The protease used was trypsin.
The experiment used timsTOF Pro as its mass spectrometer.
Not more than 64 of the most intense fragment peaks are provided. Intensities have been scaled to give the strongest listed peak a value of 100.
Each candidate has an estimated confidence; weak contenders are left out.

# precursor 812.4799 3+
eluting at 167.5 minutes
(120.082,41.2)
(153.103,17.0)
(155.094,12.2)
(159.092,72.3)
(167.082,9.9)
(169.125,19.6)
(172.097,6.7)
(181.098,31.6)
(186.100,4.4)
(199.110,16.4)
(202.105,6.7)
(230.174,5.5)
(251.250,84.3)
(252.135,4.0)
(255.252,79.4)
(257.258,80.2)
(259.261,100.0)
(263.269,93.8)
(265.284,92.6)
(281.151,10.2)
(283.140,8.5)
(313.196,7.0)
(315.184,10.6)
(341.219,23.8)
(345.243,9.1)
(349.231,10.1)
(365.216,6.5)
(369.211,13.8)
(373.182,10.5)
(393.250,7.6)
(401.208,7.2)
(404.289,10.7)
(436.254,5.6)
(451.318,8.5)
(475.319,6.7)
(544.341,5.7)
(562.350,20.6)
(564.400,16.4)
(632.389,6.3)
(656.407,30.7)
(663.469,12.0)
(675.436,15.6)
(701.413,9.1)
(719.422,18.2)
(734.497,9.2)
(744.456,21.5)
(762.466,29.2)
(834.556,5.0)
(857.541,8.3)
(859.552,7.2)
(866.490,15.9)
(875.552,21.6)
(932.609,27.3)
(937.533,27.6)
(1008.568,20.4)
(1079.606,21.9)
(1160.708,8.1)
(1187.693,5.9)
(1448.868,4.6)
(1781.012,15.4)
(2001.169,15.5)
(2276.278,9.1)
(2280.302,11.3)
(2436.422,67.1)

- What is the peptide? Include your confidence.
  {"(+304.21)-VLDSFAAAPVPMPTAVLK(+304.21)": "99%"}

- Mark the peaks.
  y1 +K(+304.21): 451.318
y2 +L: 564.400
y3 +V: 663.469
y4 +A: 734.497
y6 +PT: 932.609
y8 +PM: 1160.708
b1 +(+304.21)-V: 404.289
b3 +LD: 632.389
b4 +S: 719.422
b5 +F: 866.490
b6 +A: 937.533
b7 +A: 1008.568
b8 +A: 1079.606
b4-H2O: 701.413
imm F: 120.082

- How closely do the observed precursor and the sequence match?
  Since the calculated m/z is 812.4791, the error works out to +1.0 ppm.